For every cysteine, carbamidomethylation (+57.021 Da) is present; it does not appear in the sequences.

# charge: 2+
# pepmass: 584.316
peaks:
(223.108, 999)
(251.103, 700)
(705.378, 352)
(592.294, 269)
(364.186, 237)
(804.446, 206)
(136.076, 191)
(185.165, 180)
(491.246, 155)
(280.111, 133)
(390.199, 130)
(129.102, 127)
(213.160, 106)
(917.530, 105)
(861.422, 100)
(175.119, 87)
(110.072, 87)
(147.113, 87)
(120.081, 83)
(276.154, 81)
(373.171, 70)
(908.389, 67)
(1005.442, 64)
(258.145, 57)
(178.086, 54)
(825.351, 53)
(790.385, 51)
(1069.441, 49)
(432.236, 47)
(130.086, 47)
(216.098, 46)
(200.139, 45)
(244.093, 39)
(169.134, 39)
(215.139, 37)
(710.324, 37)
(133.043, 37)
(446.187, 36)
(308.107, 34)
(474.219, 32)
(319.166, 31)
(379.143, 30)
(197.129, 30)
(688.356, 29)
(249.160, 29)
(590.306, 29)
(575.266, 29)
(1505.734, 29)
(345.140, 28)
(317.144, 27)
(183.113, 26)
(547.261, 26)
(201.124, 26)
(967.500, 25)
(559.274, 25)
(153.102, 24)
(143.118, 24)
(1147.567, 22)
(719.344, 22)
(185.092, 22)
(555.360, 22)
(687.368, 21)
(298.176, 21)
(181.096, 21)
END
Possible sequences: {"SYLVITTNEK": "99%"}
Calculated mass: 1166.6183 Da
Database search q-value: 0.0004
Neutral mass: 1166.617 Da
Order not fixed by the main ion series: S1-Y2
Assignments:
  147.113 y1 +K
  276.154 y2 +E
  390.199 y3 +N
  491.246 y4 +T
  592.294 y5 +T
  705.378 y6 +I
  804.446 y7 +V
  917.530 y8 +L
  251.103 b2 +SY
  364.186 b3 +L
  129.102 y1-H2O
  130.086 y1-NH3
  258.145 y2-H2O
  373.171 y3-NH3
  474.219 y4-NH3
  575.266 y5-NH3
  687.368 y6-H2O
  688.356 y6-NH3
  223.108 a2
  185.165 int. LV-CO
  197.129 int. IT-H2O
  213.160 int. LV
  215.139 int. IT
  216.098 int. TN
  244.093 int. NE
  317.144 int. TTN
  345.140 int. TNE
  446.187 int. TTNE
  136.076 immonium Y

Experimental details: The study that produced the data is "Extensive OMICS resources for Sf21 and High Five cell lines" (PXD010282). The study's record names Spodoptera frugiperda and Trichoplusia ni. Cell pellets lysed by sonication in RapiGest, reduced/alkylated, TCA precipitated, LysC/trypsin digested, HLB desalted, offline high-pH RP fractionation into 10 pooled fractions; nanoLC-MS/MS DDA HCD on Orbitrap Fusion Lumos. The sample: strain: Sf21; material: cells; extract: tryptic peptides, high pH reversed-phase prefractionated; method: MaxQuant Andromeda peak list, HCD FTMS. The proteins were cleaved with trypsin. The peak lists were processed by MaxQuant, which moves fragments of known charge to their 1+ m/z.